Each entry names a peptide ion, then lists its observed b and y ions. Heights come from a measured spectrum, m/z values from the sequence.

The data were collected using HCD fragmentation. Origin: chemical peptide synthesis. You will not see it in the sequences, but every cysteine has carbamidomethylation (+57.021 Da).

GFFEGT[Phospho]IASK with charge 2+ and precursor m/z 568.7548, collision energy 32
147.113	40	y(1)
205.097	88	b(2)
234.145	59	y(2)
305.182	90	y(3)
352.166	31	b(3)
418.266	48	y(4)
466.710	52	y(8)^2+
481.208	7	b(4)
656.302	95	y(6)
785.344	64	y(7)
932.412	100	y(8)

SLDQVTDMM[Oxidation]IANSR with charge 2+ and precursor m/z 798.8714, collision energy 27
175.119	15	y(1)
201.123	26	b(2)
262.151	10	y(2)
316.150	14	b(3)
376.194	16	y(3)
444.209	28	b(4)
447.231	28	y(4)
543.277	16	b(5)
560.315	16	y(5)
707.350	15	y(6)
759.352	8	b(7)
838.391	17	y(7)
953.418	28	y(8)
1054.466	100	y(9)
1153.534	36	y(10)
1281.593	4	y(11)
1396.620	9	y(12)

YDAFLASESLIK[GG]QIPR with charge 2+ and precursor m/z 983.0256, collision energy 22
175.119	3	y(1)
272.172	100	y(2)
279.098	2	b(2)
350.135	8	b(3)
385.256	29	y(3)
497.203	16	b(4)
513.314	39	y(4)
610.287	21	b(5)
678.386	5	y(11)^2+
681.324	26	b(6)
734.928	14	y(12)^2+
755.452	65	y(5)
768.356	8	b(7)
808.462	14	y(13)^2+
843.981	25	y(14)^2+
868.536	38	y(6)
897.399	14	b(8)
901.494	4	y(15)^2+
981.620	19	y(7)
984.431	8	b(9)
1068.652	41	y(8)
1097.515	16	b(10)
1197.695	20	y(9)
1210.599	33	b(11)
1284.727	61	y(10)
1355.764	52	y(11)
1452.737	21	b(12)
1468.848	11	y(12)
1580.796	11	b(13)
1693.880	40	b(14)

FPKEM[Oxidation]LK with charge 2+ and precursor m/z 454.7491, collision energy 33
147.113	15	y(1)
245.128	6	b(2)
260.197	5	y(2)
332.689	7	y(5)^2+
373.223	2	b(3)
381.215	100	y(6)^2+
407.232	5	y(3)
536.275	21	y(4)
649.301	2	b(5)
664.370	37	y(5)
761.423	28	y(6)

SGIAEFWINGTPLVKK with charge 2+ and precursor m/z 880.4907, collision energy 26
147.113	61	y(1)
258.145	40	b(3)
275.208	60	y(2)
458.225	44	b(5)
584.413	60	y(5)
605.293	56	b(6)
742.482	42	y(7)
751.922	67	y(13)^2+
791.372	42	b(7)
808.464	41	y(14)^2+
856.525	100	y(8)
969.609	86	y(9)
1155.688	98	y(10)
1302.757	63	y(11)
1431.799	39	y(12)

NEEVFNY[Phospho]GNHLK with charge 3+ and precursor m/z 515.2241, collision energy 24
147.113	21	y(1)
244.093	34	b(2)
260.197	15	y(2)
373.135	16	b(3)
397.256	4	y(3)
406.179	5	y(6)^2+
463.200	28	y(7)^2+
536.734	100	y(8)^2+
568.320	12	y(5)
586.268	95	y(9)^2+
650.790	60	y(10)^2+
715.311	27	y(11)^2+
811.350	10	y(6)
925.393	20	y(7)
1072.461	5	y(8)

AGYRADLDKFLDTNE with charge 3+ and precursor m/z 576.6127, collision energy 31
129.066	10	b(2)
148.060	100	y(1)
262.103	14	y(2)
317.651	6	b(6)^2+
431.706	5	b(8)^2+
448.230	7	b(4)
495.754	6	b(9)^2+
519.267	4	b(5)
569.288	31	b(10)^2+
625.830	30	b(11)^2+
634.294	35	b(6)
683.344	74	b(12)^2+
733.867	15	b(13)^2+
747.378	26	b(7)
790.889	34	b(14)^2+
862.405	40	b(8)
990.500	15	b(9)

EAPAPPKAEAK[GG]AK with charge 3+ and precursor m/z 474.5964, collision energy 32
147.113	2	y(1)
201.087	3	b(2)
218.150	2	y(2)
430.253	2	y(7)^2+
460.288	2	y(3)
478.780	17	y(8)^2+
527.306	100	y(9)^2+
531.325	5	y(4)
562.825	12	y(10)^2+
611.351	5	y(11)^2+
660.367	4	y(5)
731.405	7	y(6)
859.500	3	y(7)
956.552	11	y(8)
1053.605	2	y(9)

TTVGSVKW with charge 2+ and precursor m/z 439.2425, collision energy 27
203.103	56	b(2)
205.097	14	y(1)
302.171	1	b(3)
333.192	22	y(2)
338.195	8	y(6)^2+
359.193	1	b(4)
388.719	3	y(7)^2+
432.261	5	y(3)
519.293	9	y(4)
545.293	2	b(6)
576.314	78	y(5)
673.388	2	b(7)
675.382	100	y(6)
776.430	10	y(7)

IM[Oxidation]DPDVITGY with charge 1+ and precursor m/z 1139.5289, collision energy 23
261.127	1	b(2)
376.154	5	b(3)
453.234	1	y(4)
588.233	7	b(5)
687.302	75	b(6)
764.383	21	y(7)
800.386	100	b(7)
879.409	13	y(8)
901.434	29	b(8)
958.455	17	b(9)
1026.445	1	y(9)

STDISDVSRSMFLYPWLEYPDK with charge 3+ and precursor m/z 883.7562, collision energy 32
147.113	24	y(1)
189.087	17	b(2)
304.114	28	b(3)
359.193	48	y(3)
417.198	10	b(4)
504.230	13	b(5)
522.256	34	y(4)
524.261	50	y(8)^2+
524.749	20	b(10)^2+
651.298	18	y(5)
764.383	29	y(6)
950.462	25	y(7)
1016.006	13	y(16)^2+
1047.515	100	y(8)
1048.491	54	b(10)
1117.035	24	y(18)^2+
1179.531	18	b(11)
1210.578	22	y(9)
1231.091	17	y(20)^2+
1326.599	33	b(12)
1439.683	34	b(13)
1602.747	24	b(14)